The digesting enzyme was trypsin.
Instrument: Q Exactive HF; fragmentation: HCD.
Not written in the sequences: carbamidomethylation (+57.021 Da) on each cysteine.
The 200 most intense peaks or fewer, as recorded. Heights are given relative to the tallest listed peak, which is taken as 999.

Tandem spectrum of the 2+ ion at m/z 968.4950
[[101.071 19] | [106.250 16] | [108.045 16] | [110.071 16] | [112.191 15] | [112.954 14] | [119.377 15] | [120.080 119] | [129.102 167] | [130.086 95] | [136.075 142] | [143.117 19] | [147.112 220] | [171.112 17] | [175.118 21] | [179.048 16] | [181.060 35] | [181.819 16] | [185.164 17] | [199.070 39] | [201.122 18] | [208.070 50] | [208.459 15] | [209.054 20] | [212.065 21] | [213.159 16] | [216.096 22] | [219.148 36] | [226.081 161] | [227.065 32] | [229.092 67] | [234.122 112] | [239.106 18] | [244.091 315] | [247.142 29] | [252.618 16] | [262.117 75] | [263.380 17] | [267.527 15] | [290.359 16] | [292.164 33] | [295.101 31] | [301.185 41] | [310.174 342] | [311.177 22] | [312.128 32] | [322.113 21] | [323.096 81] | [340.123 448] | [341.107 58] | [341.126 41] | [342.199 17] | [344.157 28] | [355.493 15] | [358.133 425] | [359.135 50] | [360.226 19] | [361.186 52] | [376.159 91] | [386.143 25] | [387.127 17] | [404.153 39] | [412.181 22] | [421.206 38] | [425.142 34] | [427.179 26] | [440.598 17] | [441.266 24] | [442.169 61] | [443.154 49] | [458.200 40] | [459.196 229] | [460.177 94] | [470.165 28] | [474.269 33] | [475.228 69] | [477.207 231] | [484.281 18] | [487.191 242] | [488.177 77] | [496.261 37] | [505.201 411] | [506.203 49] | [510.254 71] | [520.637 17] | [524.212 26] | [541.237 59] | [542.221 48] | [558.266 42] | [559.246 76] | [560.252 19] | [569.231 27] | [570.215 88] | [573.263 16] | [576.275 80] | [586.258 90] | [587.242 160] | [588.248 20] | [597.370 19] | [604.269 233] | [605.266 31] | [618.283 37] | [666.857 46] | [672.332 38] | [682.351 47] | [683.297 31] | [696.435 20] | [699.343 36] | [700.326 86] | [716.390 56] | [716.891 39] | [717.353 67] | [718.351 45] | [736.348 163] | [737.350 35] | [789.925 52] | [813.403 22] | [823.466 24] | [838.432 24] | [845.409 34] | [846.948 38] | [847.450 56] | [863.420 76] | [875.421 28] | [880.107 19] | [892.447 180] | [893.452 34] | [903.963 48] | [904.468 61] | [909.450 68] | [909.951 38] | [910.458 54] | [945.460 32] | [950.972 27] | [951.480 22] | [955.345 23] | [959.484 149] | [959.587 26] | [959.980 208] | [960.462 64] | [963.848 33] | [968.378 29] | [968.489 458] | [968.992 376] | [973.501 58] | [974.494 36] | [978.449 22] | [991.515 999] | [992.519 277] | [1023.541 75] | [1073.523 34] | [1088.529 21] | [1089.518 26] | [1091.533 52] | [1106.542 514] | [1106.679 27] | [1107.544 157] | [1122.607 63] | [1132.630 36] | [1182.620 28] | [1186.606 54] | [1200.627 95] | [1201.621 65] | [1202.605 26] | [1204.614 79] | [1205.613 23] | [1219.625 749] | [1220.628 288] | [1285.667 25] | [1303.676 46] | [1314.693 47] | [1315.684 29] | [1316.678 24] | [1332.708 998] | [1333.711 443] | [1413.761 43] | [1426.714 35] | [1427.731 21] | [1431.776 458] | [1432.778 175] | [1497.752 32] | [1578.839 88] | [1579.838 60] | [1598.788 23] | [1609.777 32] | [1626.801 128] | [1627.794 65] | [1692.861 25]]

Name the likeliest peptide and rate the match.
ENNFVILDVRPEAEYK 99%

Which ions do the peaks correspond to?
120.080 -> imm F; 129.102 -> y1-18; 130.086 -> y1-17; 136.075 -> imm Y; 147.112 -> y1; 185.164 -> int(VI-28); 213.159 -> int(VI); 216.096 -> a2; 219.148 -> int(FV-28); 226.081 -> b2-18; 227.065 -> b2-17; 229.092 -> int(NN); 234.122 -> int(NF-28); 244.091 -> b2; 247.142 -> int(FV); 262.117 -> int(NF); 292.164 -> y2-18; 310.174 -> y2; 311.177 -> y2 13C; 340.123 -> b3-18; 341.107 -> b3-17; 341.126 -> b3-18 13C; 342.199 -> int(ILD); 358.133 -> b3; 359.135 -> b3 13C; 360.226 -> int(FVI); 361.186 -> int(NFV); 376.159 -> int(NNF); 421.206 -> y3-18; 427.179 -> int(PEAE); 441.266 -> int(VILD); 474.269 -> int(NFVI); 475.228 -> int(NNFV); 477.207 -> a4; 484.281 -> int(LDVR); 487.191 -> b4-18; 488.177 -> b4-17; 496.261 -> y8(2+); 505.201 -> b4; 506.203 -> b4 13C; 510.254 -> y4; 576.275 -> a5; 586.258 -> b5-18; 587.242 -> b5-17; 588.248 -> b5-17 13C; 604.269 -> b5; 666.857 -> y11(2+); 699.343 -> b6-18; 700.326 -> b6-17; 716.390 -> y12(2+); 716.891 -> y12(2+) 13C; 717.353 -> b6; 718.351 -> b6 13C; 736.348 -> y6; 737.350 -> y6 13C; 789.925 -> y13(2+); 813.403 -> b7-17; 838.432 -> y14-17(2+); 846.948 -> y14(2+); 847.450 -> y14(2+) 13C; 875.421 -> y7-17; 892.447 -> y7; 893.452 -> y7 13C; 903.963 -> y15(2+); 904.468 -> y15(2+) 13C; 945.460 -> b8; 959.484 -> p-18(2+); 959.980 -> p-17(2+); 968.489 -> p(2+); 968.992 -> p(2+) 13C; 973.501 -> y8-18; 991.515 -> y8; 992.519 -> y8 13C; 1088.529 -> y9-18; 1089.518 -> y9-17; 1106.542 -> y9; 1107.544 -> y9 13C; 1182.620 -> b10-18; 1200.627 -> b10; 1201.621 -> b10 13C; 1202.605 -> y10-17; 1219.625 -> y10; 1220.628 -> y10 13C; 1314.693 -> y11-18; 1332.708 -> y11; 1333.711 -> y11 13C; 1413.761 -> y12-18; 1426.714 -> b12; 1431.776 -> y12; 1432.778 -> y12 13C; 1497.752 -> b13; 1578.839 -> y13; 1579.838 -> y13 13C; 1609.777 -> b14-17; 1626.801 -> b14; 1627.794 -> b14 13C

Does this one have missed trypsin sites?
There are none.

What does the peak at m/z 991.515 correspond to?
Identity of m/z 991.515: y8 - the last 8 residues (VRPEAEYK), charge 1+.

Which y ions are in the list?
y1, y2, y4, y6, y7, y8, y9, y10, y11, y12, y13, y14 and y15.